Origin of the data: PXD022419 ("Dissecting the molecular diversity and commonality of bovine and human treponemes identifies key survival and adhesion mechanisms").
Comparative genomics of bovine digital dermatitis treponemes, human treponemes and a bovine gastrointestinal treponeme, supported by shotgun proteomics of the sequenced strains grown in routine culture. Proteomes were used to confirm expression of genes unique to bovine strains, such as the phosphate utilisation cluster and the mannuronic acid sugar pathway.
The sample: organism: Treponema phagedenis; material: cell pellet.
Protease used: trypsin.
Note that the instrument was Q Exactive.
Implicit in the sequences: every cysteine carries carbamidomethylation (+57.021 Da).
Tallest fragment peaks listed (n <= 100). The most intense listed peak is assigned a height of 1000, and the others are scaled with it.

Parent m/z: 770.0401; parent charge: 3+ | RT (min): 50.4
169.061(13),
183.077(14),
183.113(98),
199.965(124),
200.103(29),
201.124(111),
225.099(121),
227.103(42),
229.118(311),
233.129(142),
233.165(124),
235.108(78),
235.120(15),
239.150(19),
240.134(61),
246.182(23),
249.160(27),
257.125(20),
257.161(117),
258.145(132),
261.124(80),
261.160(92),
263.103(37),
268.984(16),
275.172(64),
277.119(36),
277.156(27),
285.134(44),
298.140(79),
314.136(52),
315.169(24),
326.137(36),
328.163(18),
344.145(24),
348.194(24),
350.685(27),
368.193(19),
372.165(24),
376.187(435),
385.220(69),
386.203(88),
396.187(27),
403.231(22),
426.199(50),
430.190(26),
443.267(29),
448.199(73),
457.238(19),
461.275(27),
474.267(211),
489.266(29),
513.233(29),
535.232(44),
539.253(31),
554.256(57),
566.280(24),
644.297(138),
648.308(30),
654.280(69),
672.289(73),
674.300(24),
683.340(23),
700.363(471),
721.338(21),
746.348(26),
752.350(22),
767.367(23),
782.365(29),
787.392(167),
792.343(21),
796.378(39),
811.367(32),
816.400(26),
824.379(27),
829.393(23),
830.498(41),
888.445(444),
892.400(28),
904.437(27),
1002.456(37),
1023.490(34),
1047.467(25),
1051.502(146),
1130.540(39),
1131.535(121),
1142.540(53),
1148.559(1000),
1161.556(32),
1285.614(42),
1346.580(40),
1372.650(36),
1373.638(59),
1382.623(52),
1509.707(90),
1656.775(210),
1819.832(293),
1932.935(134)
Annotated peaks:
- internal-AQ, 200.103
- a2, 201.124
- internal-HS, 225.099
- internal-PE, 227.103
- b2, 229.118
- internal-PY-CO, 233.129
- internal-FL-CO, 233.165
- internal-DF-CO, 235.108
- internal-HP, 235.120
- internal-LY-CO, 249.160
- internal-QQ, 257.125
- y2-H2O, 257.161
- y2-NH3, 258.145
- internal-PY, 261.124
- internal-FL, 261.160
- internal-DF, 263.103
- y2, 275.172
- internal-LY, 277.156
- internal-FH, 285.134
- internal-PEA, 298.140
- internal-SPE, 314.136
- internal-AQQ, 328.163
- a3, 348.194
- y6^2, 350.685
- internal-FHS, 372.165
- b3, 376.187
- y3-H2O, 385.220
- y3-NH3, 386.203
- y3, 403.231
- internal-PEAQ, 426.199
- internal-YFH, 448.199
- y4-NH3, 457.238
- a4, 461.275
- y4, 474.267
- b4, 489.266
- internal-YFHS, 535.232
- internal-DFLY, 539.253
- internal-PEAQQ, 554.256
- y6-NH3, 683.340
- y6, 700.363
- y13-H2O^2, 746.348
- b12-H2O^2, 752.350
- y7, 787.392
- y8, 888.445
- b8, 1023.490
- y9, 1051.502
- y10-H2O, 1130.540
- y10-NH3, 1131.535
- b9-H2O, 1142.540
- y10, 1148.559
- y11, 1285.614
- y12, 1372.650
- y13, 1509.707
- y14, 1656.775
- y15, 1819.832
- y16, 1932.935
Matches:
- LDFLYFHSHPYTSPEAQQK	99%
Modified residues: none
Precursor error: +1.1 ppm
Matched intensity: 80%
Backbone bonds with an ion: 15 of 18
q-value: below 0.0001
Protein match: Probable tRNA sulfurtransferase (thiI, A0A0B7H0W8)
Location: 204-222
Measured neutral mass: 2307.098 Da